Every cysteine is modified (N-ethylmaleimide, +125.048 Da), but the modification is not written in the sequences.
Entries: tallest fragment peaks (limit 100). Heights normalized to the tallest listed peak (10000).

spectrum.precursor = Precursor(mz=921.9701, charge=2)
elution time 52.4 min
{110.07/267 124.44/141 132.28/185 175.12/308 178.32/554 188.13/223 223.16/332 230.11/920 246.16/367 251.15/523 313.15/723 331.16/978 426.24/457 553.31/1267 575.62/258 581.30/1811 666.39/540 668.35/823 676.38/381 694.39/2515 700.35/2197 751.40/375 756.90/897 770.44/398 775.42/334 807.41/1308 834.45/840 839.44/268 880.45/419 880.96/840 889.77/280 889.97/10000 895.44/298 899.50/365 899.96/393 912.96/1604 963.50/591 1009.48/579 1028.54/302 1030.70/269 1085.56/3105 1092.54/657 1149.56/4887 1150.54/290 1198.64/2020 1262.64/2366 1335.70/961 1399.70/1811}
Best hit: TQTLHLGEEGGTIM(+15.99)IAR
Est. probability: 99%
Modifications: oxidation on M14; Formula: C77H131N23O27S; Theoretical neutral mass: 1841.9305 Da; Intensity explained: 92%; Bond coverage: 10 of 16; Residues whose order the peaks leave open: T1-Q2, G10-I15
Peak assignments: 110.07 = imm. H, 175.12 = y1, 223.16 = int LH-CO, 230.11 = b2, 246.16 = y2, 251.15 = int LH, 313.15 = b3-H2O, 331.16 = b3, 426.24 = b4-H2O, 553.31 = a5, 581.30 = b5, 666.39 = a6, 668.35 = y13-CH4SO^2, 676.38 = b6-H2O, 694.39 = b6, 700.35 = y13^2, 751.40 = b7, 756.90 = y14^2, 775.42 = y15-CH4SO^2, 807.41 = y15^2, 834.45 = y8, 880.45 = b8, 889.97 = prec-CH4SO^2, 899.50 = y9-CH4SO, 912.96 = prec-H2O^2, 963.50 = y9, 1009.48 = b9, 1028.54 = y10-CH4SO, 1085.56 = y11-CH4SO, 1092.54 = y10, 1149.56 = y11, 1198.64 = y12-CH4SO, 1262.64 = y12, 1335.70 = y13-CH4SO, 1399.70 = y13

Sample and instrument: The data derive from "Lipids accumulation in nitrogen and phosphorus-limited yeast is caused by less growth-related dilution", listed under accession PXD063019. Organisms in this study: Yarrowia lipolytica and Rhodotorula toruloides. The sample: strain: IFO0880; material: cells; method: label-free data-dependent acquisition, Orbitrap Fusion Lumos. The enzyme used for digestion was trypsin. Peptide fragmentation: HCD.